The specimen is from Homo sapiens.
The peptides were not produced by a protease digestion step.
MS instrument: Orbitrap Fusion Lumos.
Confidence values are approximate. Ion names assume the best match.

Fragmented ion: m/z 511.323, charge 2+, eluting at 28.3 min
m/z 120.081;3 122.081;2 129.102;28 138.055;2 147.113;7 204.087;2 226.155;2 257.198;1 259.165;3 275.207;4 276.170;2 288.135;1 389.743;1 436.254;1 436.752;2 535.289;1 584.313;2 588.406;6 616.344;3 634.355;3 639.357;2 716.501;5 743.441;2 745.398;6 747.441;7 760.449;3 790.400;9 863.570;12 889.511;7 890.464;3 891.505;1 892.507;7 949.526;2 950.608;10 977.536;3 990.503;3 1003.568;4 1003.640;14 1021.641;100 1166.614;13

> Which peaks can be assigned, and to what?
mz,ion
120.081,imm F
129.102,y1-H2O
147.113,y1
257.198,y2-H2O
275.207,y2
288.135,b3-H2O
535.289,b5
588.406,y5
616.344,b6-H2O
634.355,b6
716.501,y6
747.441,b7
863.570,y7
950.608,y8
1021.641,p

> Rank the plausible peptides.
1. ASFKTVIKK (secure, 99%)

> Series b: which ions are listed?
b5, b6 and b7.

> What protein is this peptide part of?
Coiled-coil domain-containing protein 15 (CCDC15, Q0P6D6), residues 185 to 193.